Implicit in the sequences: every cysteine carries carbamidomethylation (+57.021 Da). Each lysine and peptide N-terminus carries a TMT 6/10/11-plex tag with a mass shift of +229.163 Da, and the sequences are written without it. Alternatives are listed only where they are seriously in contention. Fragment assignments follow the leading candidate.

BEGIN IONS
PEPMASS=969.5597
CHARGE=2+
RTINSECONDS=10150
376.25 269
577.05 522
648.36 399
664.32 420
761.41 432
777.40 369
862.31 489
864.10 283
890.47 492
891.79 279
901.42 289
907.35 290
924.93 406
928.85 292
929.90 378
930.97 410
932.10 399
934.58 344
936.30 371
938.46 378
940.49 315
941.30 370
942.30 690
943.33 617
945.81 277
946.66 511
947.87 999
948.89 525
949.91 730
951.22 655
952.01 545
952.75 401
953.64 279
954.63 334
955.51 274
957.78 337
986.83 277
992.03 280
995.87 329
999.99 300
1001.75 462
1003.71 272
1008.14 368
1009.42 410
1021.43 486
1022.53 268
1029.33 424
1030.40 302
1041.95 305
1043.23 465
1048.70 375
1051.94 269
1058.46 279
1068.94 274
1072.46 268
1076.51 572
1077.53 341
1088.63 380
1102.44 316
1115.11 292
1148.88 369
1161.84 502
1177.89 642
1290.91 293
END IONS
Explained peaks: {"y7": 1076.51, "b3 or y3": 577.05, "y6": 890.47, "b6": 862.31, "b5": 761.41, "y4": 664.32, "b4": 648.36, "y5": 777.40, "y7 M+1": 1077.53, "y9": 1290.91, "y7-H2O": 1058.46, "y1": 376.25}
Proposed sequence: FEAALTWILSSNK
Certainty: confident, 99%
PTMs: only the fixed ones
Chemical formula: C85[13C]8H146N18[15N]2O24
Calculated monoisotopic mass: 1937.1028 Da
Intensity explained: 19%
Bond coverage: 7 of 12
Species: Homo sapiens
Measured neutral mass: 1937.105 Da
Residues the ladder does not order: F1-A4, S10-N12

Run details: Organism(s): Homo sapiens. Digested with trypsin. Tandem mass spectra were obtained on Orbitrap Fusion by means of CID fragmentation. MS2 resolution: low (0.5 m/z tolerance).